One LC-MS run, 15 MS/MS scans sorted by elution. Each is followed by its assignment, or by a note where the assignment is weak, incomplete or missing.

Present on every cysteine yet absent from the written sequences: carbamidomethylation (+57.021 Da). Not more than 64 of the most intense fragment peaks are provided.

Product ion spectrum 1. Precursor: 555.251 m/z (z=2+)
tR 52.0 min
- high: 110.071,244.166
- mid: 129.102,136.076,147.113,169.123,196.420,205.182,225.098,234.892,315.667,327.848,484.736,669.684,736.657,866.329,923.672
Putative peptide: HSDYFTDPK
Probability correct: 90%
Molecular formula: C50H68N12O17
Intensity explained: 58%
Peak annotations: 147.113 [y1 +K], 244.166 [y2 +P], 225.098 [b2 +HS], 866.329 [b7], 129.102 [y1-H2O], 110.071 [imm. H], 136.076 [imm. Y]

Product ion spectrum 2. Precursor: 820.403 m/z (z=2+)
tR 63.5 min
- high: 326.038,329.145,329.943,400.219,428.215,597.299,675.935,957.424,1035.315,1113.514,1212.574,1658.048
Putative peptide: AGAEVVGVSGDTPESHK
Probability correct: 90%
Molecular formula: C68H110N20O27
Intensity explained: 66%
Peak annotations: 597.299 [y5], 957.424 [y9], 1113.514 [y11 +GV], 1212.574 [y12 +V], 329.145 [b4], 428.215 [b5 +V], 400.219 [a5]

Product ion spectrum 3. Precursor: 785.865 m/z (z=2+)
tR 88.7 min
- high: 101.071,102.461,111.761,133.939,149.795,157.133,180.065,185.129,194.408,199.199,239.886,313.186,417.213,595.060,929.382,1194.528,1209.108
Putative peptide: AIQSELDM(ox)SYNQR
Probability correct: 90%
Molecular formula: C64H103N19O25S
Intensity explained: 42%
Peak annotations: 417.213 [y3 +NQR], 929.382 [y7], 185.129 [b2 +AI], 313.186 [b3 +Q], 157.133 [a2], 101.071 [imm. Q]

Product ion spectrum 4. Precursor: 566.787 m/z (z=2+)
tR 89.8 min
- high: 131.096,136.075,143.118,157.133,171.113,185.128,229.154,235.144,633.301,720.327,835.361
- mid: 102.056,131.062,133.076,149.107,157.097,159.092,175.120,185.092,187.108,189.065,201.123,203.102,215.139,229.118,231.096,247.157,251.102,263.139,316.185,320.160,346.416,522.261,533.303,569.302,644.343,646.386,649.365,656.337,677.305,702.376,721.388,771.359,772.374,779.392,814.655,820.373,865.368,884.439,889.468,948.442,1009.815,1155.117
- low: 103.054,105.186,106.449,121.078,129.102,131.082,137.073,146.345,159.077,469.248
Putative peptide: ALIDSPDM(ox)VR
Probability correct: 99%
Molecular formula: C47H81N13O17S
Intensity explained: 35%
Peak annotations: 175.120 [y1 +R], 633.301 [y5], 720.327 [y6 +S], 835.361 [y7 +D], 948.442 [y8 +I], 185.128 [b2 +AL], 569.302 [y5-CH4SO], 656.337 [y6-CH4SO], 771.359 [y7-CH4SO], 884.439 [y8-CH4SO], 522.261 [y9-H2O²⁺], 157.133 [a2]

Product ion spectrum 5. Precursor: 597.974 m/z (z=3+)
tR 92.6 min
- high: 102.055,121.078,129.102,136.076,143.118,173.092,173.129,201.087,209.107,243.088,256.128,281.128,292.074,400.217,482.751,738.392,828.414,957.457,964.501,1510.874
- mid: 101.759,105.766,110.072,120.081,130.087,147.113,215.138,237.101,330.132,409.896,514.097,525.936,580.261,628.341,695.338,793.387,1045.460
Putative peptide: AEEVKAEAPEYTEVVK
Probability correct: 90%
Molecular formula: C79H126N18O29
Intensity explained: 47%
Peak annotations: 147.113 [y1 +K], 173.129 [y3²⁺ +VV], 738.392 [y6 +YTE], 964.501 [y8 +PE], 482.751 [y8²⁺], 201.087 [b2 +AE], 330.132 [b3 +E], 628.341 [b6 +VKA], 828.414 [b8 +EA], 129.102 [y1-H2O], 130.087 [y1-NH3], 173.092 [a2], 400.217 [KAEA internal], 102.055 [imm. E], 136.076 [imm. Y]

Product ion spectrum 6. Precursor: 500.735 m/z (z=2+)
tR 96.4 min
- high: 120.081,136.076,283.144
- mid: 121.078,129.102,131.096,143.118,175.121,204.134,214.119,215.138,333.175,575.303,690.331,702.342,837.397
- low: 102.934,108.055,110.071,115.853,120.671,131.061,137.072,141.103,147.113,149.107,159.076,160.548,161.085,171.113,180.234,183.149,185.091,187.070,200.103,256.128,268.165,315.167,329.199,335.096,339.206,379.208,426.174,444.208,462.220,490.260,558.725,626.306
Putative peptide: YFDIEEGK
Probability correct: 99%
Molecular formula: C46H65N9O16
Intensity explained: 55%
Peak annotations: 147.113 [y1 +K], 204.134 [y2 +G], 333.175 [y3 +E], 462.220 [y4 +E], 575.303 [y5 +I], 690.331 [y6 +D], 837.397 [y7 +F], 129.102 [y1-H2O], 315.167 [y3-H2O], 444.208 [y4-H2O], 283.144 [a2], 159.076 [EG-CO internal], 187.070 [EG internal], 120.081 [imm. F], 136.076 [imm. Y]

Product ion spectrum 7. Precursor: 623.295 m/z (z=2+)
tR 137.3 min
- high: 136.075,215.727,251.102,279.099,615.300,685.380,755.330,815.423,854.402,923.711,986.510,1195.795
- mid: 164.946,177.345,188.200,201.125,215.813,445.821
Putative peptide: YDLVM(ox)EAFGGK
Probability correct: 90%
Molecular formula: C56H84N12O18S
Intensity explained: 39%
Peak annotations: 755.330 [y7], 854.402 [y8 +V], 279.099 [b2 +YD], 251.102 [a2], 136.075 [imm. Y]

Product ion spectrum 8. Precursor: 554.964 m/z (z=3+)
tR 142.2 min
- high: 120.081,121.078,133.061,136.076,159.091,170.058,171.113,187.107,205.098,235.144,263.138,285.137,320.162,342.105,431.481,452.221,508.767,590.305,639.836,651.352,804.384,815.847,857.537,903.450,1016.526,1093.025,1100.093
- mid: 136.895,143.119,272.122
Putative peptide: VDGIVYLVDAADKER
Probability correct: 90%
Molecular formula: C73H119N19O25
Intensity explained: 35%
Peak annotations: 804.384 [y7], 903.450 [y8 +V], 452.221 [y8²⁺], 1016.526 [y9 +L], 508.767 [y9²⁺], 590.305 [y10²⁺ +Y], 639.836 [y11²⁺ +V], 272.122 [b3 +VDG], 187.107 [a2], 136.076 [imm. Y]

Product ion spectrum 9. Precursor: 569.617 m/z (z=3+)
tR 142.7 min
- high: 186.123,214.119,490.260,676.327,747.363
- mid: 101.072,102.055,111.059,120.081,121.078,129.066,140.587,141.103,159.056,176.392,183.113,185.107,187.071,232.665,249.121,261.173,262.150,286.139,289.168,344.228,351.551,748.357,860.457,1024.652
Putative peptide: NVGFTAEQLAGEVESR
Probability correct: 90%
Molecular formula: C72H115N21O27
Intensity explained: 69%
Peak annotations: 262.150 [y2 +SR], 490.260 [y4 +VE], 676.327 [y6 +GE], 747.363 [y7 +A], 860.457 [y8 +L], 214.119 [b2 +NV], 186.123 [a2], 129.066 [AG internal], 187.071 [GE internal], 286.139 [GEV internal], 101.072 [imm. Q], 102.055 [imm. E], 120.081 [imm. F]

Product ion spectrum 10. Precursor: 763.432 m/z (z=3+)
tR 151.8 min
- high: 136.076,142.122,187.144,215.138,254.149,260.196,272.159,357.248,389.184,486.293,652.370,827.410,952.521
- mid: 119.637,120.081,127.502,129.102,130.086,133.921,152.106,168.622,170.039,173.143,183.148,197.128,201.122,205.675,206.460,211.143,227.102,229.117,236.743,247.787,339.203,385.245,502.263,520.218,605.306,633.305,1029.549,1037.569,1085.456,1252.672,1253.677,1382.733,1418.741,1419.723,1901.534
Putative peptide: ITGLPLQALEPTKVPEDPEIK
Probability correct: 90%
Molecular formula: C104H174N24O33
Intensity explained: 59%
Peak annotations: 260.196 [y2 +IK], 486.293 [y4 +PE], 827.410 [y7 +PED], 1252.672 [y11], 952.521 [y17²⁺], 1037.569 [y19²⁺ +GL], 215.138 [b2 +IT], 272.159 [b3 +G], 385.245 [b4 +L], 129.102 [y1-H2O], 130.086 [y1-NH3], 197.128 [b2-H2O], 254.149 [b3-H2O], 187.144 [a2], 357.248 [a4], 183.148 [LP-CO internal], 211.143 [LP internal], 227.102 [EP internal], 339.203 [PLQ internal], 1253.677 [y11 M+1]

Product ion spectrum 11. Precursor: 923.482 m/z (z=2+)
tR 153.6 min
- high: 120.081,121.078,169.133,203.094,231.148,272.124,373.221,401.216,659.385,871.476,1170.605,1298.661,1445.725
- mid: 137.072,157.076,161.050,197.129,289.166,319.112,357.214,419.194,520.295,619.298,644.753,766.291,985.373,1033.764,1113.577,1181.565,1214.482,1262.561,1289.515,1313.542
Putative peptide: FGPVFQGELPDGTGVAVR
Probability correct: 90%
Molecular formula: C84H128N22O25
Intensity explained: 37%
Peak annotations: 659.385 [y7], 871.476 [y9 +PD], 1113.577 [y11 +EL], 1170.605 [y12 +G], 1298.661 [y13 +Q], 1445.725 [y14 +F], 401.216 [b4], 373.221 [a4], 120.081 [imm. F]

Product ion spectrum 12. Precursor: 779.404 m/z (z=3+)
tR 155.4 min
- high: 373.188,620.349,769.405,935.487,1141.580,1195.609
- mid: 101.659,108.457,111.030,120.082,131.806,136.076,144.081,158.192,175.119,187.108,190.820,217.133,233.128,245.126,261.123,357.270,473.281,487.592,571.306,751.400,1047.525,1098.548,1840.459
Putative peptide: KEEIAPTPFQPYSEVFGLQR
Probability correct: 90%
Molecular formula: C108H162N26O32
Intensity explained: 76%
Peak annotations: 175.119 [y1 +R], 473.281 [y4 +GLQ], 620.349 [y5 +F], 935.487 [y8 +SEV], 1098.548 [y9 +Y], 1195.609 [y10 +P], 571.306 [b5], 769.405 [b7 +PT], 1141.580 [b10 +PFQ], 751.400 [b7-H2O], 217.133 [PF-CO internal], 233.128 [PY-CO internal], 245.126 [PF internal], 261.123 [PY internal], 373.188 [PFQ internal], 120.082 [imm. F], 136.076 [imm. Y]

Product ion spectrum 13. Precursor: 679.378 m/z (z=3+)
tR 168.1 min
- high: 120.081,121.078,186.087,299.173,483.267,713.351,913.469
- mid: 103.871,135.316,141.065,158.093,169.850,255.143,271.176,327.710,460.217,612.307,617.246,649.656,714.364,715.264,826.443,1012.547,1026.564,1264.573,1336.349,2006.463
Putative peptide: NALLGGALTGAALSLTEPNPR
Probability correct: 90%
Molecular formula: C88H150N26O29
Intensity explained: 59%
Peak annotations: 483.267 [y4], 612.307 [y5 +E], 713.351 [y6 +T], 826.443 [y7 +L], 913.469 [y8 +S], 1026.564 [y9 +L], 186.087 [b2 +NA], 299.173 [b3 +L], 255.143 [y2-NH3], 158.093 [a2], 271.176 [a3]

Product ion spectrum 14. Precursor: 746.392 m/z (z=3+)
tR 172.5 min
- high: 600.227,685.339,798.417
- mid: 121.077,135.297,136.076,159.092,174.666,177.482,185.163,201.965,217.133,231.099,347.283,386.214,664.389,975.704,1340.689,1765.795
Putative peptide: (pyro)-QFETEVDKPLGLVLGQNPGGR
Probability correct: 60%
Peak annotations: 386.214 [y4], 685.339 [y7 +GQN], 798.417 [y8 +L], 1340.689 [b12], 600.227 [b5-H2O], 231.099 [ET internal]

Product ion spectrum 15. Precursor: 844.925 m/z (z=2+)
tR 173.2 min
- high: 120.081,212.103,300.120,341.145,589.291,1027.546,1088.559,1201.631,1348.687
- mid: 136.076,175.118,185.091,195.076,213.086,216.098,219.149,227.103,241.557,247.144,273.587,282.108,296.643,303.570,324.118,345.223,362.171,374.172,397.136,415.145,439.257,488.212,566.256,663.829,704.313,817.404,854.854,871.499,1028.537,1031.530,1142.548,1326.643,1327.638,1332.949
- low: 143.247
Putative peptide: NPEFLGCVENALGIR
Probability correct: 99%
Molecular formula: C73H117N21O23S
Intensity explained: 40%
Peak annotations: 175.118 [y1 +R], 345.223 [y3 +GI], 871.499 [y8], 1031.530 [y9 +C], 1088.559 [y10 +G], 1201.631 [y11 +L], 1348.687 [y12 +F], 212.103 [b2 +NP], 341.145 [b3 +E], 488.212 [b4 +F], 195.076 [b2-NH3], 324.118 [b3-NH3], 374.172 [PEF internal], 120.081 [imm. F]

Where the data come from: Taxon: Physcomitrium patens. Recorded for this sample: material: protonema; treatment: high light; time: 1 h; mixed genotypes: wild type background (plastid roGFP2 sensor line) and gr1 knockout. Protease: trypsin. Spectra from Q Exactive, fragmentation method HCD.